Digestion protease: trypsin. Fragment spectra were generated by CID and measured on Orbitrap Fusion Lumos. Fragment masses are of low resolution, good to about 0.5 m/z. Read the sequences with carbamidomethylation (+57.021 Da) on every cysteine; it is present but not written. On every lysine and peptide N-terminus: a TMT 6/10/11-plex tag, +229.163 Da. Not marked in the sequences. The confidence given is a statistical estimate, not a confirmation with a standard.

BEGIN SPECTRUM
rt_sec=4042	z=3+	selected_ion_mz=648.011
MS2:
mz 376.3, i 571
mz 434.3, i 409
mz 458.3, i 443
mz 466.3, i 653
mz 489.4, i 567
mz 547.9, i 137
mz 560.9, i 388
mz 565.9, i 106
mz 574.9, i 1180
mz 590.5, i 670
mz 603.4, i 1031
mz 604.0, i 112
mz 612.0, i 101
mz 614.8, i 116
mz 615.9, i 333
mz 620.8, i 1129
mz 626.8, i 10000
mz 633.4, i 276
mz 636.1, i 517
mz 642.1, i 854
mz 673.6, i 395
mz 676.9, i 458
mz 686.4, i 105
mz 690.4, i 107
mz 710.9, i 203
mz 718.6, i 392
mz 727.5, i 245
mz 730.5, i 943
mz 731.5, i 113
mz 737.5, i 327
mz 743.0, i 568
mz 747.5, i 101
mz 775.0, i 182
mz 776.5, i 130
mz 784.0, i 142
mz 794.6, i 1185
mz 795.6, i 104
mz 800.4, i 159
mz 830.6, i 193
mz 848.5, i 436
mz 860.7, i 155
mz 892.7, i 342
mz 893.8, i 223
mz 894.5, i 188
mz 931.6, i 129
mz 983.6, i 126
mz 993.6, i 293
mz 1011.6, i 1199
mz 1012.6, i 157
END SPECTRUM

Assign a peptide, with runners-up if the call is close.
IDTMGTYHGM(ox)TLK
ID confidence: high, 99%

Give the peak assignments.
626.8 [y9^2+] | 1011.6 [b7] | 794.6 [y5] | 574.9 [b8^2+] | 603.4 [b9^2+] | 642.1 [precursor-H2O^3+] | 590.5 [y3] | 466.3 [y6^2+] | 376.3 [y1] | 743.0 [y11^2+] | 489.4 [y2] | 676.9 [b10^2+] | 458.3 [b2] | 848.5 [b6] | 737.5 [y4] | 993.6 [b7-H2O] | 727.5 [b11^2+] | 1012.6 [b7 isotope] | 931.6 [y6] | 795.6 [y5 isotope]

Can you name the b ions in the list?
b2, b6, b7, b8, b9, b10 and b11.